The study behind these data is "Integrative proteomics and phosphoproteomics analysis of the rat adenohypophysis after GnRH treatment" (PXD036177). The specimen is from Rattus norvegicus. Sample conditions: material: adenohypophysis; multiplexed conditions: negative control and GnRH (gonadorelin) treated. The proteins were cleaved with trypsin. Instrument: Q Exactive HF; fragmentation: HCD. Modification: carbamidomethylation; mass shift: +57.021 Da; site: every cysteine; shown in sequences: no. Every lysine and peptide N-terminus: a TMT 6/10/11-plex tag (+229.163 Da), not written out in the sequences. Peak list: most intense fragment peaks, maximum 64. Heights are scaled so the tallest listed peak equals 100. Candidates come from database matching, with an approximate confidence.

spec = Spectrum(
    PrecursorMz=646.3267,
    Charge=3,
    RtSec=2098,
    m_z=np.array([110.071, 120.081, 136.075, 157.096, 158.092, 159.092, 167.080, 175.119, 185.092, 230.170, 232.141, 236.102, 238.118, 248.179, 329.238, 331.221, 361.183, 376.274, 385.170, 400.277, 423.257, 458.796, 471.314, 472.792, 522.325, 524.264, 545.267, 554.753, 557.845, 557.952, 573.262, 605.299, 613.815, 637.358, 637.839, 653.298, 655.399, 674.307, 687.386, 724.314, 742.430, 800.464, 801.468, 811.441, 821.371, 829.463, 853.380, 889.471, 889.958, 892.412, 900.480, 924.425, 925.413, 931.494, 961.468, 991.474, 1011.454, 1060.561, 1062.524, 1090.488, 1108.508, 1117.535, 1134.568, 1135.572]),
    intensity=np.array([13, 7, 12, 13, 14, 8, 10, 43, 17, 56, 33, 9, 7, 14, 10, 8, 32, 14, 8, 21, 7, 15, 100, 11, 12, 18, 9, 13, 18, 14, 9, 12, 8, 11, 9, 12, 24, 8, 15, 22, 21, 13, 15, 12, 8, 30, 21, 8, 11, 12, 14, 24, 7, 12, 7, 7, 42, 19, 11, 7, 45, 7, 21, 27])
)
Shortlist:
  VAAPSSSPSAEAEYWR, probability 0.99
Modifications: only the fixed ones; Calculated mass: 1935.9529 Da; Cleavages seen: 12 of 15; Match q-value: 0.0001; Precursor neutral mass: 1935.958 Da
Peaks accounted for: 136.075 is immonium Y | 157.096 is internal PS-CO | 158.092 is y1-NH3 | 159.092 is immonium W | 167.080 is internal PS-H2O | 175.119 is y1 | 185.092 is internal PS | 230.170 is cleaved tag | 329.238 is b1 | 385.170 is internal PSAE | 400.277 is b2 | 471.314 is b3 | 524.264 is y3 | 554.753 is y9++ | 653.298 is y4 | 655.399 is b5 | 742.430 is b6 | 801.468 is a7 | 829.463 is b7 | 853.380 is y6 | 924.425 is y7 | 1011.454 is y8 | 1090.488 is y9-H2O | 1108.508 is y9